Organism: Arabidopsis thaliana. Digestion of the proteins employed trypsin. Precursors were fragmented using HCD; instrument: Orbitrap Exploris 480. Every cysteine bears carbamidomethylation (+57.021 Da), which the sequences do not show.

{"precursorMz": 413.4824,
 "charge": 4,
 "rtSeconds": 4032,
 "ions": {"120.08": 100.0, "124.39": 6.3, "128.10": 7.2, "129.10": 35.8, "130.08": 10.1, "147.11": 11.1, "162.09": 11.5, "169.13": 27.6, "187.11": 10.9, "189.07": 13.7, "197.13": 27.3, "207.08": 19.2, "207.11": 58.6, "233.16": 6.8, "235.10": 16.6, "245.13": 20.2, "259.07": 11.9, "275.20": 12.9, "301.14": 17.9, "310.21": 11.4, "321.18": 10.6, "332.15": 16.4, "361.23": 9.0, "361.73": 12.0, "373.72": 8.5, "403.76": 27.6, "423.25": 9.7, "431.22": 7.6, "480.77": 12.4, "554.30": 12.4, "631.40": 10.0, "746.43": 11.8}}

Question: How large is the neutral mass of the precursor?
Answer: 1649.900 Da, where the mass equals 4 times (m/z − 1.00728).

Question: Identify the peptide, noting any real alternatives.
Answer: SFPVLFDVDKVEKK
Match confidence: near certain

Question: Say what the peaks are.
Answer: 120.08 immonium F, 129.10 y(1)-18, 130.08 y(1)-17, 147.11 y(1), 169.13 PV-28 internal, 197.13 PV internal, 207.11 a(2), 235.10 b(2), 275.20 y(2), 310.21 PVL internal, 332.15 b(3), 373.72 y(6)^2, 423.25 y(7)^2, 431.22 b(4), 480.77 y(8)^2, 554.30 y(9)^2, 631.40 y(5), 746.43 y(6)

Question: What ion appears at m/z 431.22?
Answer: The peak at m/z 431.22 is b(4): the first 4 residues (SFPV), charge 1+.

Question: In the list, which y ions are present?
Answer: y1, y2, y5, y6, y7, y8 and y9.